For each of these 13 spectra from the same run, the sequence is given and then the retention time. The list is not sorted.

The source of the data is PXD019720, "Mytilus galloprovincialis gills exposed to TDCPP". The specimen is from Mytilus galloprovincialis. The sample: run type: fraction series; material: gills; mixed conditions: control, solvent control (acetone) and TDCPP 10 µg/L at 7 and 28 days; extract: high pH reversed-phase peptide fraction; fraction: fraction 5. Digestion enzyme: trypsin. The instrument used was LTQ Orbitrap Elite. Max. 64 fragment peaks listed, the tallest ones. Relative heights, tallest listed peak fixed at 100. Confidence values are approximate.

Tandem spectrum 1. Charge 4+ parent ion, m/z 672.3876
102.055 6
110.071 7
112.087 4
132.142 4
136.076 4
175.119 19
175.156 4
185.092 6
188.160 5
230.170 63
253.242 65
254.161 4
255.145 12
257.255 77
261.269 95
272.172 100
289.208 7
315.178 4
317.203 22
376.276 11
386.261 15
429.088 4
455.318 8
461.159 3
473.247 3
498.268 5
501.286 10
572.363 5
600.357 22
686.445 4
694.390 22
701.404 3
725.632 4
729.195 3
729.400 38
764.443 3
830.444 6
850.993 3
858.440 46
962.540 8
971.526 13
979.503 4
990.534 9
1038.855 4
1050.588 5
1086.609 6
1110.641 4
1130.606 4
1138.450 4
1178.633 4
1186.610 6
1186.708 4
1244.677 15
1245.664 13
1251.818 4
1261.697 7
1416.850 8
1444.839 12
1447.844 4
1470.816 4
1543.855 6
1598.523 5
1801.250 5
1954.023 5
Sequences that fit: {"(tmt)-SPSVEELPK(tmt)PQSVRPVPEPR": "very high"}
Assignments:
102.055  immonium E
112.087  immonium R-NH3
175.119  y(1)
185.092  int. PS
230.170  whole tag
254.161  y(2)-H2O
255.145  y(2)-NH3
272.172  y(2)
289.208  a(1)
317.203  b(1)
386.261  a(2)
455.318  int. PK(tmt)
498.268  y(4)
501.286  b(3)
572.363  a(4)
600.357  b(4)
694.390  y(6)
701.404  a(5)
729.400  b(5)
830.444  a(6)
858.440  b(6)
971.526  b(7)
1244.677  y(11)-NH3
1261.697  y(11)
RT (min): 99.1

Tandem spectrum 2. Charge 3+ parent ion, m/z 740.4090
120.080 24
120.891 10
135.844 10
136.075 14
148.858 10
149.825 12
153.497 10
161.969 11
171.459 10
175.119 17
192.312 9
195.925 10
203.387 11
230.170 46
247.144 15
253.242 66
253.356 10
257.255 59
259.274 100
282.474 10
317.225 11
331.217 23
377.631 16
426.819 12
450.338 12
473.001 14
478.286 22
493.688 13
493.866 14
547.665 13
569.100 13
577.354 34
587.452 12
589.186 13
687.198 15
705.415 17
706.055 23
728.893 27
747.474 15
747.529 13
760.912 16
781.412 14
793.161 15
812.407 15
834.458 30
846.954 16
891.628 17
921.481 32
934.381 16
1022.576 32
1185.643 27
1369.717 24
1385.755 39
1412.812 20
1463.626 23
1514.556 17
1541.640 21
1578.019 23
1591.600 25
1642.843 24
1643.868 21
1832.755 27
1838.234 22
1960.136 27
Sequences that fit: {"(tmt)-TFVQESIYDEFVK(tmt)R": "very high"}
Assignments:
120.080  immonium F
136.075  immonium Y
175.119  y(1)
230.170  whole tag
331.217  b(1)
478.286  b(2)
577.354  b(3)
705.415  b(4)
834.458  b(5)
921.481  b(6)
1022.576  y(6)
1185.643  y(7)
1385.755  y(9)
1642.843  y(11)
RT (min): 159.3

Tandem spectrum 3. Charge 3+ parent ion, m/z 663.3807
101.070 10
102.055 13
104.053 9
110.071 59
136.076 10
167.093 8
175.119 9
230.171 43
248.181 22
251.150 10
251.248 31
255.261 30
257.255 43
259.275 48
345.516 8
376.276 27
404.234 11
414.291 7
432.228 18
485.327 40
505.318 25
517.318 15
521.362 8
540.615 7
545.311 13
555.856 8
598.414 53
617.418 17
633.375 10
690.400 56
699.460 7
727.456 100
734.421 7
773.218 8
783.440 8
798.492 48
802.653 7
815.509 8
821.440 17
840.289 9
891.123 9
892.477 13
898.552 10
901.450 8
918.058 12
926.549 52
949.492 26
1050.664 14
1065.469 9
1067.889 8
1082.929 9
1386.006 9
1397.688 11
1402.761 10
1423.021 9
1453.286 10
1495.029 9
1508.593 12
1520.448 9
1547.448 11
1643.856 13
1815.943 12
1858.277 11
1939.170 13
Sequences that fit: {"(tmt)-IAALEAQIGAMGQEK(tmt)": "very high"}
Assignments:
101.070  immonium Q
102.055  immonium E
104.053  immonium M
230.171  whole tag
376.276  y(1)
414.291  b(2)
485.327  b(3)
505.318  y(2)
598.414  b(4)
633.375  y(3)
690.400  y(4)
699.460  a(5)
727.456  b(5)
798.492  b(6)
821.440  y(5)
892.477  y(6)
898.552  a(7)
926.549  b(7)
949.492  y(7)
RT (min): 172.1

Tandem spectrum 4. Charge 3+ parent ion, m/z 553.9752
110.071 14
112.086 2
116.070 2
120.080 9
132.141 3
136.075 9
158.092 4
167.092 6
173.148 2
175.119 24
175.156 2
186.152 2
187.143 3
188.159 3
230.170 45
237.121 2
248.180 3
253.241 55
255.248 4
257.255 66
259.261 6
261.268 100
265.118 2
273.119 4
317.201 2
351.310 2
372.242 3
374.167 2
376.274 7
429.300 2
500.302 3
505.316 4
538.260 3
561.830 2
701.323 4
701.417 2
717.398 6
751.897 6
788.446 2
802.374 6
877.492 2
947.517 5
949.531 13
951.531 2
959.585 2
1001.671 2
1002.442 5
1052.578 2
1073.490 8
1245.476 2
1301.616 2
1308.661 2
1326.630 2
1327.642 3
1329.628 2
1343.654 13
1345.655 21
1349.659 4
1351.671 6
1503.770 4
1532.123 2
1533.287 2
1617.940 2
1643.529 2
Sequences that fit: {"(tmt)-K(tmt)AAETYFTDR": "very high"}
Assignments:
112.086  immonium R-NH3
120.080  immonium F
136.075  immonium Y
158.092  y(1)-NH3
175.119  y(1)
230.170  whole tag
273.119  y(2)-NH3
374.167  y(3)-NH3
538.260  y(4)
561.830  b(6)^2
701.323  y(5)
802.374  y(6)
959.585  b(5)
1002.442  y(8)
1073.490  y(9)
RT (min): 79.8

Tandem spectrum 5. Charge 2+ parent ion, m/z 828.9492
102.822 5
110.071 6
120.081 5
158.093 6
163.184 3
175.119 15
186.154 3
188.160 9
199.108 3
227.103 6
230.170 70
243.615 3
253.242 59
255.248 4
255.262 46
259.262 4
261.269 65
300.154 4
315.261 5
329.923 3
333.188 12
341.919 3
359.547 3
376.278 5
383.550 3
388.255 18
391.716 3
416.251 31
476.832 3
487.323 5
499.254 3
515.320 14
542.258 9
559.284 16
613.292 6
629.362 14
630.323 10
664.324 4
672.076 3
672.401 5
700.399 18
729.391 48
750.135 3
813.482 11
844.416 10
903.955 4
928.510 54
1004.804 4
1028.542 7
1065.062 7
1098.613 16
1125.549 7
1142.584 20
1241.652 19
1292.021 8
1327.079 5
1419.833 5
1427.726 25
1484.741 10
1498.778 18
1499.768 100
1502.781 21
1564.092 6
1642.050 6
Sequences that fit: {"(tmt)-WVNAIDVAPETGR": "very high"}
Assignments:
158.093  y(1)-NH3
175.119  y(1)
230.170  whole tag
300.154  int. AID
333.188  y(3)
388.255  a(1)
416.251  b(1)
487.323  a(2)
515.320  b(2)
542.258  y(5)-NH3
559.284  y(5)
613.292  y(6)-NH3
629.362  b(3)
630.323  y(6)
672.401  a(4)
700.399  b(4)
729.391  y(7)
813.482  b(5)
844.416  y(8)
928.510  b(6)
1028.542  y(10)
1098.613  b(8)
1125.549  y(11)-NH3
1142.584  y(11)
1241.652  y(12)
RT (min): 140.9

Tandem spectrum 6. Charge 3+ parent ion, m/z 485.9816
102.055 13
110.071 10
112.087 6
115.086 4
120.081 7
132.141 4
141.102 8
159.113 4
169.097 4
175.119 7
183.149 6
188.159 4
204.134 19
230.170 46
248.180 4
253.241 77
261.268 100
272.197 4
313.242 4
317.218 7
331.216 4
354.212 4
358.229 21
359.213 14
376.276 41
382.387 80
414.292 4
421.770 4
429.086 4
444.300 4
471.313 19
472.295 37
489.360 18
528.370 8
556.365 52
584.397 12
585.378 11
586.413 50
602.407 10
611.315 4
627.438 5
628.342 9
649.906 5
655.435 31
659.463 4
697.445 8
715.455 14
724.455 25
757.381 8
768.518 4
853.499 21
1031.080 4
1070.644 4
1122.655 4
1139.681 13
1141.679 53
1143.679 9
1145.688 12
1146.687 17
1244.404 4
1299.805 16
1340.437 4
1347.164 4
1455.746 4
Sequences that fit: {"(tmt)-ELLREPIK(tmt)": "very high"}
Assignments:
102.055  immonium E
112.087  immonium R-NH3
230.170  whole tag
331.216  a(1)
358.229  y(4)^2
359.213  b(1)
376.276  y(1)
444.300  a(2)
472.295  b(2)
489.360  y(2)
585.378  b(3)
586.413  y(3)
697.445  y(4)-H2O
715.455  y(4)
724.455  b(4)-NH3
853.499  b(5)-NH3
RT (min): 93.5

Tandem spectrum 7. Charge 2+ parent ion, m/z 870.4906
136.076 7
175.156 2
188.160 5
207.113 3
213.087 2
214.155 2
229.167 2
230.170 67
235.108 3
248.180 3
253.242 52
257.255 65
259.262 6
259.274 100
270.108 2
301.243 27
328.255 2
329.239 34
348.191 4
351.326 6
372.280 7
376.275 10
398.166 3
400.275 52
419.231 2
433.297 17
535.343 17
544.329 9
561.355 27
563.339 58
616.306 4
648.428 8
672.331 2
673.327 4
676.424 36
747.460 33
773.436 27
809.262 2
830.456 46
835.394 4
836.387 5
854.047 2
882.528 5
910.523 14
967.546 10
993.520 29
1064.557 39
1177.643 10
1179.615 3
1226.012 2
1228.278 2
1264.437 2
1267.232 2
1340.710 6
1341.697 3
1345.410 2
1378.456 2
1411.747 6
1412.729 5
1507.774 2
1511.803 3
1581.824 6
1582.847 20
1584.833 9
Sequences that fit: {"(tmt)-VAYIAYGPDQGK(tmt)": "very high"}
Assignments:
136.076  immonium Y
207.113  int. AY-CO
213.087  int. PD
230.170  whole tag
235.108  int. AY
270.108  int. GPD
301.243  a(1)
329.239  b(1)
348.191  int. AYI
372.280  a(2)
376.275  y(1)
398.166  int. GPDQ
400.275  b(2)
419.231  int. AYIA
433.297  y(2)
535.343  a(3)
544.329  y(3)-NH3
561.355  y(3)
563.339  b(3)
648.428  a(4)
676.424  b(4)
747.460  b(5)
773.436  y(5)
830.456  y(6)
882.528  a(6)
910.523  b(6)
967.546  b(7)
993.520  y(7)
1064.557  y(8)
1177.643  y(9)
1179.615  b(9)
1340.710  y(10)
1411.747  y(11)
RT (min): 120.8

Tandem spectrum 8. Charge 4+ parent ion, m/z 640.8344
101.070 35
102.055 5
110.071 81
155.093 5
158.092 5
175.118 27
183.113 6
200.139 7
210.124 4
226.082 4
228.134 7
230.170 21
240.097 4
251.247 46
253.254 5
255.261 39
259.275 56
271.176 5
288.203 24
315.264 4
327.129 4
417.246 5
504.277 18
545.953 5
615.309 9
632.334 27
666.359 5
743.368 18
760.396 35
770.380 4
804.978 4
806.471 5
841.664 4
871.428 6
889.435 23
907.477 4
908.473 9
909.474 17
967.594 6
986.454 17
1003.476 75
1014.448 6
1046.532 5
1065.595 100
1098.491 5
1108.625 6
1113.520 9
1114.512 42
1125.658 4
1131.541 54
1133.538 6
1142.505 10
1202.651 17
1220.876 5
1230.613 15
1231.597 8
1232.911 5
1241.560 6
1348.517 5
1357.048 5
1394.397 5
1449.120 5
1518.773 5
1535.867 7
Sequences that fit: {"(tmt)-K(tmt)SEFDHQVQNEQQSELR": "very high"}
Assignments:
101.070  immonium Q
102.055  immonium E
110.071  immonium H
158.092  y(1)-NH3
175.118  y(1)
200.139  int. QV-CO
228.134  int. QV
230.170  whole tag
271.176  y(2)-NH3
288.203  y(2)
417.246  y(3)
504.277  y(4)
615.309  y(5)-NH3
632.334  y(5)
743.368  y(6)-NH3
760.396  y(6)
871.428  y(7)-H2O
889.435  y(7)
986.454  y(8)-NH3
1003.476  y(8)
1065.595  b(5)
1113.520  y(9)-H2O
1114.512  y(9)-NH3
1131.541  y(9)
1202.651  b(6)
1230.613  y(10)
RT (min): 71.5

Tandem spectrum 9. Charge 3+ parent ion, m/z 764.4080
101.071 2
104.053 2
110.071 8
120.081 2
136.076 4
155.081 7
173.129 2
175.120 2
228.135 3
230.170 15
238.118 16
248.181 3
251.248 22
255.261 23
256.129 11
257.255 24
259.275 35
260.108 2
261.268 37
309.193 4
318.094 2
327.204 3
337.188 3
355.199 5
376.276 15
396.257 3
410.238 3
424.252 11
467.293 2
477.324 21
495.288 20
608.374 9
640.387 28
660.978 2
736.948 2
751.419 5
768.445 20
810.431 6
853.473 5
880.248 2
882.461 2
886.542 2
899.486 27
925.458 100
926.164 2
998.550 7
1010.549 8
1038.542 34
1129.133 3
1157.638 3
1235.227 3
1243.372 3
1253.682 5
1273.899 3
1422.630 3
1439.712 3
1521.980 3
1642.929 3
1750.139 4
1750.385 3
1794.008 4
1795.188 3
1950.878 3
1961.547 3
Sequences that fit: {"(tmt)-GHALSDDIPGTVMQYTK(tmt)": "very high"}
Assignments:
101.071  immonium Q
104.053  immonium M
110.071  immonium H
136.076  immonium Y
155.081  int. PG
230.170  whole tag
238.118  int. PGT-H2O
256.129  int. PGT
260.108  int. MQ
318.094  int. SDD
355.199  int. PGTV
376.276  y(1)
396.257  a(2)
424.252  b(2)
467.293  a(3)
477.324  y(2)
495.288  b(3)
608.374  b(4)
640.387  y(3)
751.419  y(4)-NH3
768.445  y(4)
810.431  b(6)
882.461  y(5)-NH3
899.486  y(5)
925.458  b(7)
998.550  y(6)
1010.549  a(8)
1038.542  b(8)
1253.682  y(9)
RT (min): 132.8

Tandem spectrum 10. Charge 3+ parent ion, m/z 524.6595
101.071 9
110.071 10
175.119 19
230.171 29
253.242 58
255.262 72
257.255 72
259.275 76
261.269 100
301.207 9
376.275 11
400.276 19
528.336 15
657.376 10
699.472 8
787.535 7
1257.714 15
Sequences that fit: {"(tmt)-AVQEQAALK(tmt)R": "very high"}
Assignments:
101.071  immonium Q
175.119  y(1)
230.171  whole tag
301.207  b(1)
400.276  b(2)
528.336  b(3)
657.376  b(4)
699.472  y(4)-NH3
787.535  y(5)
RT (min): 58.2

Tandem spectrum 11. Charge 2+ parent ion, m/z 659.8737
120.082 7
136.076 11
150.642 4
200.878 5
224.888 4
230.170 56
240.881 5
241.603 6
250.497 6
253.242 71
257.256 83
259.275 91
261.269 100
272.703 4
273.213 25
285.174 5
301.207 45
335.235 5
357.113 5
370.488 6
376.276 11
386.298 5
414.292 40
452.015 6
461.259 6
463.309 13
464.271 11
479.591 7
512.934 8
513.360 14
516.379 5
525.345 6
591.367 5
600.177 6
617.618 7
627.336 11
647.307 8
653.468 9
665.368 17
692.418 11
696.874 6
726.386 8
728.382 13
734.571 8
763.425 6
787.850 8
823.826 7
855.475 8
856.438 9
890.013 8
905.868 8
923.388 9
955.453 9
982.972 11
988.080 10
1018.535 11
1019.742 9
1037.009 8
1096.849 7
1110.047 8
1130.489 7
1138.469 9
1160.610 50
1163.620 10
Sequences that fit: {"(tmt)-AYYTQSK(tmt)": "very high"}
Assignments:
136.076  immonium Y
230.170  whole tag
273.213  a(1)
301.207  b(1)
376.276  y(1)
463.309  y(2)
464.271  b(2)
591.367  y(3)
627.336  b(3)
692.418  y(4)
728.382  b(4)
855.475  y(5)
856.438  b(5)
1018.535  y(6)
RT (min): 66.9

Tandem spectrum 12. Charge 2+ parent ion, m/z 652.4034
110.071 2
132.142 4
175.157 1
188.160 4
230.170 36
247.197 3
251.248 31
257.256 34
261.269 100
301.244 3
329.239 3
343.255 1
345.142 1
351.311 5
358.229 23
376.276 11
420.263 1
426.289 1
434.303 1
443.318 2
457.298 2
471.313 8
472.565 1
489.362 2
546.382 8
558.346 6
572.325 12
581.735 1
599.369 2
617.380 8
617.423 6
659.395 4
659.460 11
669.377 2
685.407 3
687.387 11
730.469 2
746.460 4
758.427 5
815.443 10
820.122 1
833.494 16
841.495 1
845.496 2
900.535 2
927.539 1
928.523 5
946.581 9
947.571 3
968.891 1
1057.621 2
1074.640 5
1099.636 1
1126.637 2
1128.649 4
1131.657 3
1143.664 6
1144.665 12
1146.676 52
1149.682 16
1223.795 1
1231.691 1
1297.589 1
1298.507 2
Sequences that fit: {"(tmt)-QISEAGLK(tmt)": "very high"}
Assignments:
230.170  whole tag
345.142  int. SEAG
358.229  b(1)
376.276  y(1)
443.318  a(2)
471.313  b(2)
489.362  y(2)
546.382  y(3)
558.346  b(3)
617.423  y(4)
659.395  a(4)
669.377  b(4)-H2O
687.387  b(4)
746.460  y(5)
758.427  b(5)
815.443  b(6)
833.494  y(6)
900.535  a(7)
928.523  b(7)
946.581  y(7)
RT (min): 87.7

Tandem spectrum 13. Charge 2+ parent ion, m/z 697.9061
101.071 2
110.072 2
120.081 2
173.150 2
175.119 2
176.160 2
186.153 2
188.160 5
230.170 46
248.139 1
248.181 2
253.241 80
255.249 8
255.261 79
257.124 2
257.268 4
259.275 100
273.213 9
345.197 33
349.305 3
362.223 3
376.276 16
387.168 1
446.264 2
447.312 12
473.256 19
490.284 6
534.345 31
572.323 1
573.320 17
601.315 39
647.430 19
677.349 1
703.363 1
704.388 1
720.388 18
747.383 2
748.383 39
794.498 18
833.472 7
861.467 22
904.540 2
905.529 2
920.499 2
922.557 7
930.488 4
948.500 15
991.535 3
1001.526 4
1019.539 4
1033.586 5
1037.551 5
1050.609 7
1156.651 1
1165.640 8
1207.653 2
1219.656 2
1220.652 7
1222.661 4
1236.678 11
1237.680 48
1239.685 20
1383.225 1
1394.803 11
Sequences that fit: {"(tmt)-DQQFISAK(tmt)": "very high"}
Assignments:
101.071  immonium Q
120.081  immonium F
230.170  whole tag
345.197  b(1)
376.276  y(1)
447.312  y(2)
473.256  b(2)
534.345  y(3)
573.320  a(3)
601.315  b(3)
647.430  y(4)
720.388  a(4)
748.383  b(4)
794.498  y(5)
833.472  a(5)
861.467  b(5)
904.540  y(6)-H2O
905.529  y(6)-NH3
920.499  a(6)
922.557  y(6)
930.488  b(6)-H2O
948.500  b(6)
991.535  a(7)
1001.526  b(7)-H2O
1019.539  b(7)
1033.586  y(7)-NH3
1050.609  y(7)
1394.803  precursor
RT (min): 91.8